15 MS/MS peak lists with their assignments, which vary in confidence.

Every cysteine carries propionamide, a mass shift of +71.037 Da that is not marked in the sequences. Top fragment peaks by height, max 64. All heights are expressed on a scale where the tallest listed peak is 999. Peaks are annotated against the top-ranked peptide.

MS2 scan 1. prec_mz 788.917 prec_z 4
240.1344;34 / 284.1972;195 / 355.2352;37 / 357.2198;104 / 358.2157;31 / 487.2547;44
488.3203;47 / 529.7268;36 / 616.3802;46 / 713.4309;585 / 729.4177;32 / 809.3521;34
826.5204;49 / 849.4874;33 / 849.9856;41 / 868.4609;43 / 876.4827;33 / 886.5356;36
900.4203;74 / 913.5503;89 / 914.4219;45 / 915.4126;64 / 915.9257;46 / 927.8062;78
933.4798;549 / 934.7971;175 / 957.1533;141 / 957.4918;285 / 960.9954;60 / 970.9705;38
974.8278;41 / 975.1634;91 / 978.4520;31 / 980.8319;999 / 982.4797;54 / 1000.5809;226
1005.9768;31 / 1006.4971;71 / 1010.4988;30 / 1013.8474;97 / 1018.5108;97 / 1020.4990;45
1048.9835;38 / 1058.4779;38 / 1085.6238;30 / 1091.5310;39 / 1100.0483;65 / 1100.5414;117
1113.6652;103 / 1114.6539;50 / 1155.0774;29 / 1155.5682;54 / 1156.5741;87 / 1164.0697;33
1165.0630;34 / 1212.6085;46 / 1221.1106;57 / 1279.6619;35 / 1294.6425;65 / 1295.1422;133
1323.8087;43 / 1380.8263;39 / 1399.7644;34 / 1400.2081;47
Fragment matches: y4 (488.3203) | y5 (616.3802) | y6 (713.4309) | y6 2+ (357.2198) | y7 (826.5204) | y8 (913.5503) | y9 (1000.5809) | y10 (1113.6652) | y12 (1323.8087) | y13 (1380.8263) | y16 2+ (849.4874) | y19 2+ (1018.5108) | y20 2+ (1100.0483) | y22 2+ (1221.1106) | y23 2+ (1294.6425) | b3 (284.1972) | b4 (355.2352) | y17-NH3 2+ (876.4827) | y20-NH3 2+ (1091.5310) | y22-NH3 2+ (1212.6085) | AAP internal (240.1344) | PLF internal (358.2157) | PLFE internal (487.2547) | y16 2+ isotope (849.9856) | y20 2+ isotope (1100.5414) | y23 2+ isotope (1295.1422)
Ranking:
- LVAAPLFELYDNAPGYGPIISSLPQLLSR plus a potassium ion in place of a proton (+37.956 Da), site not determined	good

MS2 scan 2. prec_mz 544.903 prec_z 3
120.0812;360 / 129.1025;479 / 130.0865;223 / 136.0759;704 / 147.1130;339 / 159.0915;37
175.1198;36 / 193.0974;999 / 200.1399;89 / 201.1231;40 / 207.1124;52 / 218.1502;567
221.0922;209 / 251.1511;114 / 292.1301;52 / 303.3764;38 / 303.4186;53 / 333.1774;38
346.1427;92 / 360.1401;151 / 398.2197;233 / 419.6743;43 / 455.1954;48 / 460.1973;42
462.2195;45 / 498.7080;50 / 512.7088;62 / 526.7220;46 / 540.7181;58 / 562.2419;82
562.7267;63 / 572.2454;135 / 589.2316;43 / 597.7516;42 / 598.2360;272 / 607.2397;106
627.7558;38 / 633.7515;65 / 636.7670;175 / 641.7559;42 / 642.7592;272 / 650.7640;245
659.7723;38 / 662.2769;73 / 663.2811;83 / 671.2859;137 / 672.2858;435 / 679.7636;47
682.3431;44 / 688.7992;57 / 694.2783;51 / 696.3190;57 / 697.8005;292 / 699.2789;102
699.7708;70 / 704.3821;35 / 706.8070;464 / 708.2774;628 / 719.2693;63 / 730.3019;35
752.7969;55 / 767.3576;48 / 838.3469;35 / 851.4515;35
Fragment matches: y1 (147.1130) | y2 (218.1502) | y3 (333.1774) | y4 (462.2195) | y6 (696.3190) | y7 (767.3576) | y10 2+ (597.7516) | y11 2+ (671.2859) | y12 2+ (706.8070) | b2 (221.0922) | b3 (292.1301) | b6 (719.2693) | y1-H2O (129.1025) | y1-NH3 (130.0865) | y2-H2O (200.1399) | y2-NH3 (201.1231) | y11-H2O 2+ (662.2769) | y12-H2O 2+ (697.8005) | a2 (193.0974) | imm F (120.0812) | imm Y (136.0759)
Ranking:
- GYAFIEFASFEDAK + a calcium ion in place of two protons (+37.947 Da) (site open)	good

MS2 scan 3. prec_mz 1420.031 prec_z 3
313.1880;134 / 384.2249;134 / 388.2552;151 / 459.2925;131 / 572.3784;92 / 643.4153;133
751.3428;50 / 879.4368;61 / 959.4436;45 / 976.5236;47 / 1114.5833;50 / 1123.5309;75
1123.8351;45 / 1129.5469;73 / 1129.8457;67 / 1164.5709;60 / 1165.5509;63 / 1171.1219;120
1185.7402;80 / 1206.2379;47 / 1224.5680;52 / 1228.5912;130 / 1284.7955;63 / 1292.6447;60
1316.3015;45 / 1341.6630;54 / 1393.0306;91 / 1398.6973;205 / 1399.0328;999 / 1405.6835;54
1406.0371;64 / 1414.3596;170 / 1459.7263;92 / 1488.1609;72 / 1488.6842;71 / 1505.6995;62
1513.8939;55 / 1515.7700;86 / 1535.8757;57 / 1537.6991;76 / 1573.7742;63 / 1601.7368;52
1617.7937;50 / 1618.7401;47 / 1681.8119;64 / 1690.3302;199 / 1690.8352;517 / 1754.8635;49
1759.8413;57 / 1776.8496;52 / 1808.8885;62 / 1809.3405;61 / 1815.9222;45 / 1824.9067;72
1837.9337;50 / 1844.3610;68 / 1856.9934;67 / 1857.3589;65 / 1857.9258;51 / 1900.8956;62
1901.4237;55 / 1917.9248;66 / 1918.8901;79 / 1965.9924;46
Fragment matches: y4 (388.2552) | y5 (459.2925) | y6 (572.3784) | y7 (643.4153) | y12 (1185.7402) | y13 (1284.7955) | y15 (1513.8939) | y21 2+ (1114.5833) | y22 2+ (1171.1219) | y28 2+ (1515.7700) | y31 2+ (1690.3302) | b3 (313.1880) | b4 (384.2249) | b7 (751.3428) | b8 (879.4368) | b11 (1228.5912) | b12 (1341.6630) | b14 (1617.7937) | b17 2+ (959.4436) | y31-NH3 2+ (1681.8119) | p-CH4SO 3+ (1398.6973) | p-NH3 3+ (1414.3596) | y31 2+ isotope (1690.8352)
Ranking:
- AIQAYGM(ox)KPHDIFEANDLFENGNMTQVQTTLVALAGLAK and a sodium ion in place of a proton (+21.982 Da), position not fixed by the fragments	tentative

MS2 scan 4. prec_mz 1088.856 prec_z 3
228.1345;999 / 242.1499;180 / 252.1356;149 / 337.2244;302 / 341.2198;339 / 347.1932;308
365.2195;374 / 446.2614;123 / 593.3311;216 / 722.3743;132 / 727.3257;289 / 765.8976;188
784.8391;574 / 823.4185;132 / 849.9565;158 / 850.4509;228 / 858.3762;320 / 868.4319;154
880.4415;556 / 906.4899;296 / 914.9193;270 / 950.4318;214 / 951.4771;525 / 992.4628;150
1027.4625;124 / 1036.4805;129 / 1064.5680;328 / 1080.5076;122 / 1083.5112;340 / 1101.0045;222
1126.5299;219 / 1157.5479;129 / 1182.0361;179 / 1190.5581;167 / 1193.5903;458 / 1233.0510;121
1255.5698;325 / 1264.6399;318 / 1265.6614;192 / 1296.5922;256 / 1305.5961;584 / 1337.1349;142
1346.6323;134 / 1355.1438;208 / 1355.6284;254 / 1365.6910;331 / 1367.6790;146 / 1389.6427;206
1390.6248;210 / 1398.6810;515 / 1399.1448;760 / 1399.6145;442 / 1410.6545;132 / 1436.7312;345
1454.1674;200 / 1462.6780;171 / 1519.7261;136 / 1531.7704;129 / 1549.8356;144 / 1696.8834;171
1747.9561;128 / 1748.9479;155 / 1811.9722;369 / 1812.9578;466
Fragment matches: y3 (347.1932) | y4 (446.2614) | y5 (593.3311) | y6 (722.3743) | y7 (823.4185) | y8 (880.4415) | y9 (951.4771) | y10 (1064.5680) | y11 (1193.5903) | y12 (1264.6399) | y13 (1365.6910) | y14 (1436.7312) | y15 (1549.8356) | y16 (1696.8834) | y21 2+ (1126.5299) | y22 2+ (1190.5581) | y24 2+ (1305.5961) | y25 2+ (1355.1438) | y27 2+ (1462.6780) | b2 (228.1345) | b3 (341.2198) | y22-NH3 2+ (1182.0361) | y24-H2O 2+ (1296.5922) | y25-NH3 2+ (1346.6323) | y26-H2O 2+ (1389.6427) | y27-NH3 2+ (1454.1674) | b8-NH3 (868.4319) | b13-NH3 (1398.6810) | LQ internal (242.1499)
Ranking:
- LNLQSVTEQSSLDDFLATAELAGTEFVAEK plus a potassium ion in place of a proton (+37.956 Da), site not determined	good

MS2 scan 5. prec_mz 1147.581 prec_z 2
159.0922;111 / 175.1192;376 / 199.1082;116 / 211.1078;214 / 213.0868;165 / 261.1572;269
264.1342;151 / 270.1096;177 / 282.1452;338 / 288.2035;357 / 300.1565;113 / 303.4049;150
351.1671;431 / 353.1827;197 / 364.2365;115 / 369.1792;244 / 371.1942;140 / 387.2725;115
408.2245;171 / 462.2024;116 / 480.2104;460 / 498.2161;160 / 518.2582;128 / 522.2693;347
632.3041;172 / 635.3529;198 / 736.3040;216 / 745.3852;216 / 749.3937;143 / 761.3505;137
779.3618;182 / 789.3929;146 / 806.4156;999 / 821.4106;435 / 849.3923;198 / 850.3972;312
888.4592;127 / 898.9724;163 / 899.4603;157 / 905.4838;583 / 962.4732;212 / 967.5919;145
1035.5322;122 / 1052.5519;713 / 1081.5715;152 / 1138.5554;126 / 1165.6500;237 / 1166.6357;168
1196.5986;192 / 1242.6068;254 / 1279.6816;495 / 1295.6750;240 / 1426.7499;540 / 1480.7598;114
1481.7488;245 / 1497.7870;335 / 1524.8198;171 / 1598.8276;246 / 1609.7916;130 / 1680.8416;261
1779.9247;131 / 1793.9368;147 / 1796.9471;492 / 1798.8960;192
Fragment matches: y2 (261.1572) | y3 (408.2245) | y4 (522.2693) | y5 (635.3529) | y6 (749.3937) | y7 (806.4156) | y8 (905.4838) | y9 (1052.5519) | y10 (1165.6500) | y11 (1279.6816) | y12 (1426.7499) | y13 (1497.7870) | y14 (1598.8276) | y16 (1796.9471) | y16 2+ (898.9724) | b2 (211.1078) | b4 (369.1792) | b5 (498.2161) | b12 (1242.6068) | y7-NH3 (789.3929) | y8-NH3 (888.4592) | y9-NH3 (1035.5322) | y13-NH3 (1480.7598) | y16-NH3 (1779.9247) | b4-H2O (351.1671) | b5-H2O (480.2104) | b8-H2O (779.3618) | b9-H2O (850.3972) | PT internal (199.1082) | E(-h2o)GT internal (270.1096) | PTT-H2O internal (282.1452) | PTT internal (300.1565) | PTTA internal (371.1942) | PTTAF internal (518.2582) | PTTAFN internal (632.3041)
Ranking:
- VE(-h2o)GTEPTTAFNLFVGNLNFNK	fair
- VEGT(-h2o)EPTTAFNLFVGNLNFNK	speculative

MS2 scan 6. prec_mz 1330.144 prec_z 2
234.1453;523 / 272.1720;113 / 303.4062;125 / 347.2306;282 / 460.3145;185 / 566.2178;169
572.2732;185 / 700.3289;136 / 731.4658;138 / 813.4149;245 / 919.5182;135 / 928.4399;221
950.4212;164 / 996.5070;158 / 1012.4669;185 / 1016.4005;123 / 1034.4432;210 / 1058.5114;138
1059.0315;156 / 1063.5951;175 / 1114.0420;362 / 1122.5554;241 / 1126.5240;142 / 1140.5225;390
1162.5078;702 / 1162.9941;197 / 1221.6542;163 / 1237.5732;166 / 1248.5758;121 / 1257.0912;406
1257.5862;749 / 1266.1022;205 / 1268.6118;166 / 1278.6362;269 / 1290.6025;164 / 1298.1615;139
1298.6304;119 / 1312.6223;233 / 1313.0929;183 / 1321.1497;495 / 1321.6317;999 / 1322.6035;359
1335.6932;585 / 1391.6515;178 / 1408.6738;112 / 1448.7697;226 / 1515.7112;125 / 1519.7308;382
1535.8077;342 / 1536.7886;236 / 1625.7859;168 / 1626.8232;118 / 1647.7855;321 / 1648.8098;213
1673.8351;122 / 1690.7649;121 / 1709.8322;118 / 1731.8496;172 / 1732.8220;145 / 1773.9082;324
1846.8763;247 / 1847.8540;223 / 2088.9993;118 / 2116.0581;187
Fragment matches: none
Ranking: unknown

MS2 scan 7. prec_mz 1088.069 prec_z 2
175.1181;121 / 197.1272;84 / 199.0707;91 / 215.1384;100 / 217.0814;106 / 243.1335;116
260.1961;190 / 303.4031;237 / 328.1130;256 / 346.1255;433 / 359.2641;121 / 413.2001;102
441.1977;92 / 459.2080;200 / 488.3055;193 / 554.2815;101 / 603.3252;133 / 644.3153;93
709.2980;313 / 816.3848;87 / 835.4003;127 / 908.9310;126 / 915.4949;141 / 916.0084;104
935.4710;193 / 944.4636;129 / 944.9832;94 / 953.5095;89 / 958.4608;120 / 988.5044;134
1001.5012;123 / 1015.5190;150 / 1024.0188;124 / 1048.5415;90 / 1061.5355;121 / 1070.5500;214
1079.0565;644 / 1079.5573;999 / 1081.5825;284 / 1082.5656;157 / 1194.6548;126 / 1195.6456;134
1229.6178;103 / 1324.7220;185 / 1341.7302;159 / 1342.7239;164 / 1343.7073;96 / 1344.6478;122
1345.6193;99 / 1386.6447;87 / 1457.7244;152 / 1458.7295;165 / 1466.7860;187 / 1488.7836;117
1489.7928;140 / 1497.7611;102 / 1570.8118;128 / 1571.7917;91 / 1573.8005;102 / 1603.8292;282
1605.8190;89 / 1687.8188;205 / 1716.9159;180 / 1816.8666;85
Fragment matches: y2 (260.1961) | y3 (359.2641) | y4 (488.3055) | y8 (953.5095) | y10 (1081.5825) | y11 (1194.6548) | y12 (1341.7302) | y13 (1488.7836) | y14 (1603.8292) | y15 (1716.9159) | y16 2+ (915.4949) | b2 (217.0814) | b3 (346.1255) | b4 (459.2080) | b15 (1687.8188) | b16 (1816.8666) | b16 2+ (908.9310) | b17 2+ (958.4608) | y12-NH3 (1324.7220) | b2-H2O (199.0707) | b3-H2O (328.1130) | b4-H2O (441.1977) | b5-H2O (554.2815) | b7-H2O (816.3848) | b15-H2O 2+ (835.4003) | p-H2O 2+ (1079.0565) | p-NH3 2+ (1079.5573) | EI-CO internal (215.1384) | EI internal (243.1335) | y12 isotope (1342.7239) | y13 isotope (1489.7928)
Ranking:
- ESEIIDFFLGASLKDEVLK and a sodium ion in place of a proton (+21.982 Da), position not fixed by the fragments	good

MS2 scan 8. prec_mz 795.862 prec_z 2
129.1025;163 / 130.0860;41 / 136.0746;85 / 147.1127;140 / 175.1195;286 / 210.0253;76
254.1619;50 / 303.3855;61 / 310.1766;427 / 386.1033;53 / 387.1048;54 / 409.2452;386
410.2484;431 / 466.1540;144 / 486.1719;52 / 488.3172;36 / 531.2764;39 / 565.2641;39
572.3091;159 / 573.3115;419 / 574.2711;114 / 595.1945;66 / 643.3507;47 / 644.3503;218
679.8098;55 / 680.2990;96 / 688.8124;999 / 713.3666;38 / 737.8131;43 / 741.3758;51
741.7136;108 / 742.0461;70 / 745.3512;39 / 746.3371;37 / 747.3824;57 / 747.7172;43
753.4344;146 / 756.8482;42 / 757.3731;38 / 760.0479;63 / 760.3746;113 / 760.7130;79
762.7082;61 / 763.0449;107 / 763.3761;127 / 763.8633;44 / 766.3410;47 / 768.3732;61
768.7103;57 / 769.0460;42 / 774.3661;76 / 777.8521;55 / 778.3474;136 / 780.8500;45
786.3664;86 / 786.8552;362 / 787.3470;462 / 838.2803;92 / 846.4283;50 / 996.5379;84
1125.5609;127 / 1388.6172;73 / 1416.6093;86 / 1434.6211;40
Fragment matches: y1 (175.1195) | y4 (488.3172) | y6 (753.4344) | y9 (1125.5609) | b4 (466.1540) | b5 (595.1945) | b7 (838.2803) | b12 (1416.6093) | y12-NH3 2+ (737.8131) | p-H2O 2+ (786.8552) | p-NH3 2+ (787.3470)
Ranking:
- VDNDENEHQLSLR plus a sodium ion in place of a proton (+21.982 Da), site not determined	good

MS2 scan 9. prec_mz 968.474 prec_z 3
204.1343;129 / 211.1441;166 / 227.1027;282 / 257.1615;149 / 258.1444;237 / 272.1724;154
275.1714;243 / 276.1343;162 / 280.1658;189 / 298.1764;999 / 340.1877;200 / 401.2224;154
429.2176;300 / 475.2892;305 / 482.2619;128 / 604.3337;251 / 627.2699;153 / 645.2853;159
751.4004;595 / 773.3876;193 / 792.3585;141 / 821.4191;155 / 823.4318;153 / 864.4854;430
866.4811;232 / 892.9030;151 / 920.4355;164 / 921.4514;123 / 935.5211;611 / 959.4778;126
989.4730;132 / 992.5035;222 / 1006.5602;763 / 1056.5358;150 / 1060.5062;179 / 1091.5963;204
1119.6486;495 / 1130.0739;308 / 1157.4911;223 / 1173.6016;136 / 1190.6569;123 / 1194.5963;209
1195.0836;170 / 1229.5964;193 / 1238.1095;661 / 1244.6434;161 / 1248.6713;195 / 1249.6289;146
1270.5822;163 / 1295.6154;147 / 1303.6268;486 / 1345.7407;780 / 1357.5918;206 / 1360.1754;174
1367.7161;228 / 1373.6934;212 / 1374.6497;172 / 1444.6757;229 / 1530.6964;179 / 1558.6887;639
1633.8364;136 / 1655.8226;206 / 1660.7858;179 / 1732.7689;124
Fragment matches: none
Ranking: no reliable match

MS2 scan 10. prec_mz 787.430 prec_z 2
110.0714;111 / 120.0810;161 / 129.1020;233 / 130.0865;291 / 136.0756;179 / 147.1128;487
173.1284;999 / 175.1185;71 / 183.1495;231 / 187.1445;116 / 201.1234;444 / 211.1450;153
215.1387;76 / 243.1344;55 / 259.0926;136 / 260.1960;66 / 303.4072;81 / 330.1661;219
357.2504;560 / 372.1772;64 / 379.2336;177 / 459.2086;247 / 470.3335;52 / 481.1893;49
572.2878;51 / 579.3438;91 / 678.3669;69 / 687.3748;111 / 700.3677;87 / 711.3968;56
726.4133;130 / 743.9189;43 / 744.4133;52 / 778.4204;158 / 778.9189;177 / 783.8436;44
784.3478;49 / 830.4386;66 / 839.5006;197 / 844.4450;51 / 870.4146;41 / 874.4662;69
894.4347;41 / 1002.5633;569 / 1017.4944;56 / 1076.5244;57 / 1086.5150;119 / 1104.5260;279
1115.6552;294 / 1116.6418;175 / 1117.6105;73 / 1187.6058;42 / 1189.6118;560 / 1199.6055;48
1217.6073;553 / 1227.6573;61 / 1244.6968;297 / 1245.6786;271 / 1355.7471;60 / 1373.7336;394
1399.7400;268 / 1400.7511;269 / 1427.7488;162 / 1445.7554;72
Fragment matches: none
Ranking: unknown

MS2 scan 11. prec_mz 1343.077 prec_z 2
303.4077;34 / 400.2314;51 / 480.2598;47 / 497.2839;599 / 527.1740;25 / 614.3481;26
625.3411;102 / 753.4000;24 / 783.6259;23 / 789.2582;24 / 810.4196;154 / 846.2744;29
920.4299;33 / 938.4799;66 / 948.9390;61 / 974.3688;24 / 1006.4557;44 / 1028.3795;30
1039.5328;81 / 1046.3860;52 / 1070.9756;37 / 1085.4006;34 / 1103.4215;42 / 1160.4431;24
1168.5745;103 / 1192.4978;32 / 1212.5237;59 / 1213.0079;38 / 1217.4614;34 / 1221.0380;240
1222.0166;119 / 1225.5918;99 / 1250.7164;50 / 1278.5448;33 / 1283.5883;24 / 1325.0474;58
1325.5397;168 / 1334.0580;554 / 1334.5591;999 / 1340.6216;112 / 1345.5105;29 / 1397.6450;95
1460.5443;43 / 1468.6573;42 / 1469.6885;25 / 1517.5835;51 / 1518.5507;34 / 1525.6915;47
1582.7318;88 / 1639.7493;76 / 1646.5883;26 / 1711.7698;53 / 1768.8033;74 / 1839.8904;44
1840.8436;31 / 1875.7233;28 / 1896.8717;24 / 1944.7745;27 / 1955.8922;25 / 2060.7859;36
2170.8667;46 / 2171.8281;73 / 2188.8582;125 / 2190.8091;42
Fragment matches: none
Ranking: none found

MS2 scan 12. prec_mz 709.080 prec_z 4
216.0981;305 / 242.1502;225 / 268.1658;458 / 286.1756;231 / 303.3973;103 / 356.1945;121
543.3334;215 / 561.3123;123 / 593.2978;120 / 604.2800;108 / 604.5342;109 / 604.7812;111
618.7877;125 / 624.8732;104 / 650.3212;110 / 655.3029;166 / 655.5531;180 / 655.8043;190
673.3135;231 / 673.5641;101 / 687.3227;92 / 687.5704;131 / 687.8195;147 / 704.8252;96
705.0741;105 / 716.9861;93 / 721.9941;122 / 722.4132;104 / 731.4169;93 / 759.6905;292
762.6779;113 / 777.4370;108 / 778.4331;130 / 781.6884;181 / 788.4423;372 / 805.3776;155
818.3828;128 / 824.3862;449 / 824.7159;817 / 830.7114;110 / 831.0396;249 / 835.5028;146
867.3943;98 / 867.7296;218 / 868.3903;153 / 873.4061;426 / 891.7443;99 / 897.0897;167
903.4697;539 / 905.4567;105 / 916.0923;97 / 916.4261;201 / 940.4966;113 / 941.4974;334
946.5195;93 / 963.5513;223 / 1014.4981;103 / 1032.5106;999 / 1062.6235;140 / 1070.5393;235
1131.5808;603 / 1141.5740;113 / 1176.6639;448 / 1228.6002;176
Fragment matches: none
Ranking: unidentified

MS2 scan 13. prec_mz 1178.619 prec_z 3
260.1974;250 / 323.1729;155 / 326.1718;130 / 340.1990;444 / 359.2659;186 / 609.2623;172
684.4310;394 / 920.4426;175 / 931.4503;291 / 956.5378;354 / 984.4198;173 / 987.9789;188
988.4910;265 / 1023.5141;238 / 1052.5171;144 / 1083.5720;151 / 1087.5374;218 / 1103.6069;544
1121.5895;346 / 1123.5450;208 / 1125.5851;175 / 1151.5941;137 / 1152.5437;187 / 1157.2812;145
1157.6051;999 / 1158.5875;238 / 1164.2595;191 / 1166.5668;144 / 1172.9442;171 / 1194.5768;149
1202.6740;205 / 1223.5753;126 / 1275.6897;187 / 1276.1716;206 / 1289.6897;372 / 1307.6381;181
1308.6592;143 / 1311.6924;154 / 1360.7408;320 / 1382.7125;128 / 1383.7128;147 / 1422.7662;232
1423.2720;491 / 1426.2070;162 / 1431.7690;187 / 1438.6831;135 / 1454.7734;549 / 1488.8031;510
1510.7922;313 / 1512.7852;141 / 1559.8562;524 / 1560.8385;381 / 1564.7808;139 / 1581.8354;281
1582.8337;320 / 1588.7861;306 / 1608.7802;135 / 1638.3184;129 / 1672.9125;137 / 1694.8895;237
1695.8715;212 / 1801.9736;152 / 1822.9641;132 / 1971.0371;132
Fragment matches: none
Ranking: no confident match

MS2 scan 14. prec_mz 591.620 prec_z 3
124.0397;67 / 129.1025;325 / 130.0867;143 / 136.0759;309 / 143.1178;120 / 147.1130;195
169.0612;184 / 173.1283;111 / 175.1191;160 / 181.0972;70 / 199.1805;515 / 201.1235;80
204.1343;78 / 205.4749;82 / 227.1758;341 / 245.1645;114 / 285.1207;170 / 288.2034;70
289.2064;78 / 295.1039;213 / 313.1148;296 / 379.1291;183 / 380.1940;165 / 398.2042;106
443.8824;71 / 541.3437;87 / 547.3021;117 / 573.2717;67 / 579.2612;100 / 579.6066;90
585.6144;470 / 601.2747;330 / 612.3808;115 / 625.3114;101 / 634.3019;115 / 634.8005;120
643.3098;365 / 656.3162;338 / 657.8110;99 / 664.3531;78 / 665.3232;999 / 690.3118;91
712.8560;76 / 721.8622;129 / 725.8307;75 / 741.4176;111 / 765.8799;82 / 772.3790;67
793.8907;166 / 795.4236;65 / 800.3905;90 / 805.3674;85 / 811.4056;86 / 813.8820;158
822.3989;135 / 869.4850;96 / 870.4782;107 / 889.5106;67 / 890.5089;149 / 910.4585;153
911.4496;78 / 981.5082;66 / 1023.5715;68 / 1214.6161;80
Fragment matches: y1 (147.1130) | y2 (204.1343) | y12 2+ (665.3232) | y13 2+ (721.8622) | y15 2+ (793.8907) | y16 2+ (822.3989) | y1-H2O (129.1025) | y1-NH3 (130.0867) | y12-H2O 2+ (656.3162) | y13-H2O 2+ (712.8560) | y16-NH3 2+ (813.8820) | b2-H2O (169.0612) | b4-H2O (313.1148) | p-H2O 3+ (585.6144)
Ranking:
- EGGSIPVTLTFQEATGK and a potassium ion in place of a proton (+37.956 Da), position not fixed by the fragments	tentative

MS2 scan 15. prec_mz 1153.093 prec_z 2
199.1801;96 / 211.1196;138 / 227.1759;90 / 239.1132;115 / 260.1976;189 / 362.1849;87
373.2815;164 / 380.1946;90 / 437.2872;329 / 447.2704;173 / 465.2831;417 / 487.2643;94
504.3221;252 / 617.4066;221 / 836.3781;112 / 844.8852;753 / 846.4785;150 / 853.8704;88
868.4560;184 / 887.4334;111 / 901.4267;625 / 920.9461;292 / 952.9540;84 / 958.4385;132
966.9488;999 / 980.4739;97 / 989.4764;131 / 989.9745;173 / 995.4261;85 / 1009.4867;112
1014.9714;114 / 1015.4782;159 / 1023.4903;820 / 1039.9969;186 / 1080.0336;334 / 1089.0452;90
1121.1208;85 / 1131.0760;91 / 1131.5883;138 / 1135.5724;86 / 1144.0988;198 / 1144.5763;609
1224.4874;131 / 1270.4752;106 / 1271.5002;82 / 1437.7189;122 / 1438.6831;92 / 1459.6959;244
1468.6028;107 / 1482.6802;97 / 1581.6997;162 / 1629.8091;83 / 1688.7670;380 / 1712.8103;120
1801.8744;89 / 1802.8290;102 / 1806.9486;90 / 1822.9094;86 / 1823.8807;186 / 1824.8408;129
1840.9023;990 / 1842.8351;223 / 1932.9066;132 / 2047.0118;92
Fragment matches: y2 (260.1976) | y3 (373.2815) | y4 (504.3221) | y5 (617.4066) | y7 (846.4785) | y16 (1840.9023) | y16 2+ (920.9461) | y17 2+ (989.4764) | y18 2+ (1039.9969) | b2 (227.1759) | b4 (465.2831) | b13 (1459.6959) | b15 (1688.7670) | b15 2+ (844.8852) | b16 2+ (901.4267) | b17 (1932.9066) | b17 2+ (966.9488) | b18 2+ (1023.4903) | b19 2+ (1080.0336) | y17-H2O 2+ (980.4739) | b4-H2O (447.2704) | b15-NH3 2+ (836.3781) | b17-NH3 2+ (958.4385) | b18-NH3 2+ (1014.9714) | a2 (199.1801) | a4 (437.2872) | p-NH3 2+ (1144.5763) | TH-CO internal (211.1196) | TH internal (239.1132) | y17 2+ isotope (989.9745) | b18-NH3 2+ isotope (1015.4782)
Ranking:
- IITHPNFNGNTLDNDIMLIK with a sodium ion in place of a proton (+21.982 Da) (unlocalised)	good

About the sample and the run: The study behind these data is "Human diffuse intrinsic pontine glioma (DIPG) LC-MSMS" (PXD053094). The biological material was derived from Homo sapiens. Experimental condition: material: anti-Flag immunoprecipitate from whole-cell lysate; extract: Flag affinity pull-down, SDS-PAGE gel bands. The digestion used trypsin. Run on Q Exactive HF, fragmented with HCD.